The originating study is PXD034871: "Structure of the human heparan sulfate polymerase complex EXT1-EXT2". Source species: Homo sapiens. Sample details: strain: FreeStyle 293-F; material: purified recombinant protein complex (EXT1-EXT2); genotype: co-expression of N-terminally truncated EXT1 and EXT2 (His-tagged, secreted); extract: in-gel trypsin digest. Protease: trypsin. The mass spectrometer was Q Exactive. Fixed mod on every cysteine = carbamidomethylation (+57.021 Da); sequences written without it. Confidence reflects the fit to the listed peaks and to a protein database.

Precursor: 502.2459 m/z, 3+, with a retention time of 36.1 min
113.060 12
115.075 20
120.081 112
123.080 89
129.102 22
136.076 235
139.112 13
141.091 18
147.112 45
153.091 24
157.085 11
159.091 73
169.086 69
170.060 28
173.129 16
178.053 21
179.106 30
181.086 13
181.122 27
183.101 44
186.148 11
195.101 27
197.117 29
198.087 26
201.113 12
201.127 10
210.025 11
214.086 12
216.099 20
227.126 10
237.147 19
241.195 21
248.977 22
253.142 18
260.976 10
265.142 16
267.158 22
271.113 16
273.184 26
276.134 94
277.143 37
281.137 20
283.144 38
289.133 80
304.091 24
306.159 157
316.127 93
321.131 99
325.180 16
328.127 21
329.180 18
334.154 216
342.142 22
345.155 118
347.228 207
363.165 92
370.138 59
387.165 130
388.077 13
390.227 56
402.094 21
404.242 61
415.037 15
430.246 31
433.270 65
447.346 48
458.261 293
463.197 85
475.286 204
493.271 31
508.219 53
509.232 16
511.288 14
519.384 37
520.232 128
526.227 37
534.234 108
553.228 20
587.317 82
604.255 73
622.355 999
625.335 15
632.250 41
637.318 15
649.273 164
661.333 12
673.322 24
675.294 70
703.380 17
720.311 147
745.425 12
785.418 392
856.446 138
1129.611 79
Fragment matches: y1 +K = 147.112 | y3 +SI = 347.228 | y4 +Q = 475.286 | y5 +F = 622.355 | y6 +Y = 785.418 | y7 +A = 856.446 | b2 +WF = 334.154 | b3 +W = 520.232 | b4 +E = 649.273 | b5 +A = 720.311 | y1-H2O = 129.102 | y4-NH3 = 458.261 | a2 = 306.159 | QS-H2O internal = 198.087 | QS internal = 216.099 | FQ internal = 276.134 | WE internal = 316.127 | QSI internal = 329.180 | FQS-H2O internal = 345.155 | FQS internal = 363.165 | WEA internal = 387.165 | FWE internal = 463.197 | YFQS internal = 526.227 | FWEA internal = 534.234 | F immonium = 120.081 | Y immonium = 136.076 | W immonium = 159.091
Leading candidate: WFWEAYFQSIK [0.99]
Modifications: none
Calculated monoisotopic mass: 1503.7187 Da
Error: -1.9 ppm
Explained intensity: 68%
Bonds covered: 8 of 10
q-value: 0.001
Taxon: Homo sapiens
Neutral mass: 1503.716 Da
Order not fixed by the main ion series: W1-F2, S9-I10